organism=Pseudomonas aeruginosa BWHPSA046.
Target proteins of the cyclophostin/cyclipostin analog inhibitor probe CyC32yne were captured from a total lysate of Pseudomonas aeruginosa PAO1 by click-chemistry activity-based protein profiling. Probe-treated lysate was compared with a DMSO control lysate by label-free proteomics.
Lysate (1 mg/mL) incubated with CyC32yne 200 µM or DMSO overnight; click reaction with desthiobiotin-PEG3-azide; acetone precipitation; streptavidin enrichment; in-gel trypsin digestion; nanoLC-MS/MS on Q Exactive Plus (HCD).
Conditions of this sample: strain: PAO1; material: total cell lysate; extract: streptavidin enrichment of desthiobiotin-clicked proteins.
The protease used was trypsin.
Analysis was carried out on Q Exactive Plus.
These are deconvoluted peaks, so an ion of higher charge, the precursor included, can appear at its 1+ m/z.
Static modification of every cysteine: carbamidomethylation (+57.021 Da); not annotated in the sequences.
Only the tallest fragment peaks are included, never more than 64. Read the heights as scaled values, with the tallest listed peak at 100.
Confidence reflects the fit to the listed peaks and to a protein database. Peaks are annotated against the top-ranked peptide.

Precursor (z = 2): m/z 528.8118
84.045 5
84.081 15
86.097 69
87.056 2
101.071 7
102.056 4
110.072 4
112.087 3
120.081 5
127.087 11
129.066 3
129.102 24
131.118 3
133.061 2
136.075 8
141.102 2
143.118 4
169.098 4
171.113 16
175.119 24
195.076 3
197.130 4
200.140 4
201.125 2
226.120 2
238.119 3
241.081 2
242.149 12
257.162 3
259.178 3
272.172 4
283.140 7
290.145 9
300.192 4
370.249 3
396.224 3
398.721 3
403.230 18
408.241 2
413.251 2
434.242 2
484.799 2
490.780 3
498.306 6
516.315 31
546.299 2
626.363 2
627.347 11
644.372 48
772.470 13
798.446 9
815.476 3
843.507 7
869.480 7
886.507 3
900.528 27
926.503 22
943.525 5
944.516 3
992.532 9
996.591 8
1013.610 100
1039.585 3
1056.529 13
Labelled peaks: {"y1 +R": 175.119, "y2 +D": 290.145, "y3 +L": 403.230, "y4 +I": 516.315, "y5 +Q": 644.372, "y6 +K(carb)": 815.476, "y6(2+)": 408.241, "y7 +A": 886.507, "y8 +G": 943.525, "b2 +LG": 171.113, "b3 +A": 242.149, "b4 +K(carb)": 413.251, "y4-H2O": 498.306, "y5-H2O": 626.363, "y5-NH3": 627.347, "y6-NH3": 798.446, "y7-NH3": 869.480, "y8-NH3": 926.503, "b4-NH3": 396.224, "a2": 143.118, "int GA": 129.066, "Q-NH3 immonium": 84.045, "L/I immonium": 86.097, "Q immonium": 101.071, "R-NH3 immonium": 112.087}
Peptide call: LGAK(carb)QILDR
Est. probability: 90%
Mods: carbamylation on K4
Elemental formula: C45H81N15O14
Monoisotopic mass: 1055.6087 Da
Mass error: +0.3 ppm
Backbone bonds with an ion: 8 of 8
Observed mass: 1055.609 Da